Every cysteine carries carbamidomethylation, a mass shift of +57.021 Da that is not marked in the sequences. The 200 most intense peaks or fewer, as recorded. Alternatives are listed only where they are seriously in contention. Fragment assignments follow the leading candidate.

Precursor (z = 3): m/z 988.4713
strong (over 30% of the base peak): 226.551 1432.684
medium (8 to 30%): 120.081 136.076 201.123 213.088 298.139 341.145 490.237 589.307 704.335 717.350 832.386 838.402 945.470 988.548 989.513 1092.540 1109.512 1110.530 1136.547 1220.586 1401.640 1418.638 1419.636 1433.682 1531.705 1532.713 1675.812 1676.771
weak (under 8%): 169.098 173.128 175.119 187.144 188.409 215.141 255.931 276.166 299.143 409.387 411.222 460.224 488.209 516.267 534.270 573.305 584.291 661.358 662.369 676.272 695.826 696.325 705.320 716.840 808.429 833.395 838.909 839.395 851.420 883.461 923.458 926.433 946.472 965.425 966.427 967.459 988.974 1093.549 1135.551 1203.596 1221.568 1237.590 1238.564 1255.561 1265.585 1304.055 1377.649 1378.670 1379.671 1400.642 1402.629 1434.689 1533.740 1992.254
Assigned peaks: y1 +R (175.119) | y4 +SNN (490.237) | y5 +V (589.307) | y6 +D (704.335) | y7 +Q (832.386) | y8 +L (945.470) | y9 +F (1092.540) | y10 +Q (1220.586) | y12 +PD (1432.684) | y12²⁺ (716.840) | b9 (926.433) | b13 (1255.561) | b14 +Y (1418.638) | b15 +L (1531.705) | b23²⁺ (1237.590) | y10-NH3 (1203.596) | y17-NH3²⁺ (967.459) | y20-H2O²⁺ (1135.551) | b13-NH3 (1238.564) | b14-H2O (1400.642) | int(PDQ) (341.145) | int(PDQF) (488.209) | F immonium (120.081) | Y immonium (136.076) | y7 iso1 (833.395) | y8 iso1 (946.472) | y9 iso1 (1093.549) | b14-H2O iso1 (1401.640) | b14 iso1 (1419.636) | y12 iso1 (1433.682) | y12 iso2 (1434.689) | b15 iso1 (1532.713)
Shortlist:
#1 AGFDGVEIHSANGYLPDQFLQDVSNNR [highly likely]
Modified residues: none
Calculated mass: 2962.3846 Da
Precursor error: +2.5 ppm
Share of listed intensity explained: 42%
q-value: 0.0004
Protein match: NADH flavin oxidoreductase/NADH oxidase (FOMPIDRAFT_147664, S8FIH8)
Measured neutral mass: 2962.392 Da
Probably mixed in: TLSSVTQTTVEVDSLYQGEDFSANITR/3 at m/z 987.82, with b2 (215.141) | y2 (276.166) | y6 (661.358) | y7 (808.429) | y8 (923.458) | y10 (1109.512)

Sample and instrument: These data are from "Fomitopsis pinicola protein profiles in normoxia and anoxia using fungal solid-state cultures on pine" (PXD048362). This one is from Fomitopsis pinicola. Digestion protease: trypsin. Measured on Orbitrap Exploris 480.